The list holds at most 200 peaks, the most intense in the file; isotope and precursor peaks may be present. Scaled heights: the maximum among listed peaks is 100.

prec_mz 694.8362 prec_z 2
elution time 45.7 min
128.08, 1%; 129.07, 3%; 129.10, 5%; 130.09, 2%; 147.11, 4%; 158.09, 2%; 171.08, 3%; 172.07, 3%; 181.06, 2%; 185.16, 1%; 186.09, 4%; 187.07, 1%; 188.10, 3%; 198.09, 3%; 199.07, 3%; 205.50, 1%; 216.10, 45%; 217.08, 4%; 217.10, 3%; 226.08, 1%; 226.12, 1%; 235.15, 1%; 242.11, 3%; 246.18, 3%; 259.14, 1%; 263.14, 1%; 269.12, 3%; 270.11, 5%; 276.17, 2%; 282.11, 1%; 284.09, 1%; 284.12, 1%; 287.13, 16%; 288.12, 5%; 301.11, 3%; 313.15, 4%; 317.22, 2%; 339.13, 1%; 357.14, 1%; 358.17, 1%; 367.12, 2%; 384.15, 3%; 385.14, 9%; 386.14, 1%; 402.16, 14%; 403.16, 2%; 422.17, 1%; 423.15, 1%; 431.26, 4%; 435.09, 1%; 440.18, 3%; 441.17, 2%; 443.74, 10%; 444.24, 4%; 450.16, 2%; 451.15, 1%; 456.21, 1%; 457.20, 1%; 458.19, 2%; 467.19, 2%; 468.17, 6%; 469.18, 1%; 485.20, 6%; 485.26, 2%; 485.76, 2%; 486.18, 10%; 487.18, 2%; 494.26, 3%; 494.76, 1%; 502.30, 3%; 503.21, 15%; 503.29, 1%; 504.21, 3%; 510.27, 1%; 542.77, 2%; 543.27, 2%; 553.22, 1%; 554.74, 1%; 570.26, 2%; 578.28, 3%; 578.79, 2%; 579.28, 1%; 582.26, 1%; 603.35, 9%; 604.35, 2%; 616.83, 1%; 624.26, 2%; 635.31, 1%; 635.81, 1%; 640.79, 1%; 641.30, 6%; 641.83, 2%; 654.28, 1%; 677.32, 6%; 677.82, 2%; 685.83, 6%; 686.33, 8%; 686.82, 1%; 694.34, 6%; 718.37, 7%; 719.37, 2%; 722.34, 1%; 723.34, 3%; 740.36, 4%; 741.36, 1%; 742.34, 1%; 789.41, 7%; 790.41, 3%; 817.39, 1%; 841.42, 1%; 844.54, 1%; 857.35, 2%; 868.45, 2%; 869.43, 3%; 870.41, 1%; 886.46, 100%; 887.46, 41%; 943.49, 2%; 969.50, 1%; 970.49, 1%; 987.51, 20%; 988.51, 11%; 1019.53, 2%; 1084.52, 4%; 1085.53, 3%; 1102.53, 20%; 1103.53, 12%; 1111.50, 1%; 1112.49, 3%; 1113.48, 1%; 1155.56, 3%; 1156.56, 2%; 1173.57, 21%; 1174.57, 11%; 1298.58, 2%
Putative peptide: TNADTPADTANAVK (confidence 99%)
Error: -0.1 ppm
Intensity explained: 81%
Bonds covered: 12 of 13
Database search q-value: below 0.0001
Protein's organism: [Clostridium] asparagiforme
Order not shown by the fragments: T1-N2
Peak labels:
- y9, 886.46
- b2, 216.10
- y9 isotope, 887.46
- y12, 1173.57
- y11, 1102.53
- y10, 987.51
- b3, 287.13
- b5, 503.21
- b4, 402.16
- y11 isotope, 1103.53
- y12 isotope, 1174.57
- y10 isotope, 988.51
- b5-NH3, 486.18
- y9^2+, 443.74
- y6, 603.35
- b4-NH3, 385.14
- prec-NH3^2+, 686.33
- y8, 789.41
- y7, 718.37
- b5-H2O, 485.20
- prec-H2O^2+, 685.83
- y1-H2O, 129.10
- b3-NH3, 270.11
- internal ADT, 288.12
- internal DT, 217.08
- y9^2+ isotope, 444.24
- y1, 147.11
- y4, 431.26
- internal NA, 186.09
- y11-H2O, 1084.52
- y10^2+, 494.26
- b2-NH3, 199.07
- y5, 502.30
- b5 isotope, 504.21
- y9-NH3, 869.43
- y11-H2O isotope, 1085.53
- b4-H2O, 384.15
- b2 isotope, 217.10
- y2, 246.18
- a2, 188.10
- internal NAD, 301.11
- y8 isotope, 790.41
- b2-H2O, 198.09
- y12-H2O^2+, 578.28
- y12-H2O, 1155.56
- b3-H2O, 269.12
- y12-H2O isotope, 1156.56
- y6 isotope, 604.35
- y9-H2O, 868.45
- y11-H2O^2+, 542.77
- y3, 317.22
- y7 isotope, 719.37
- b5-NH3 isotope, 487.18
- b4 isotope, 403.16
- y11-H2O^2+ isotope, 543.27
- y12-H2O^2+ isotope, 578.79
- y1-NH3, 130.09
- internal NA-CO, 158.09
- y10-H2O, 969.50
- internal PAD, 284.12
- internal PADTA, 456.21
- a3, 259.14
- b6-H2O, 582.26
- b4-NH3 isotope, 386.14
- b7-NH3, 654.28
- internal TANA, 358.17
- internal AD, 187.07
- y13-H2O^2+ isotope, 635.81
- y10-NH3, 970.49
- y13-H2O^2+, 635.31

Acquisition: The sample: material: cell lysate; treatment: vehicle (DMSO); time: 4 h. Proteolysis: trypsin. The data come from Orbitrap Fusion.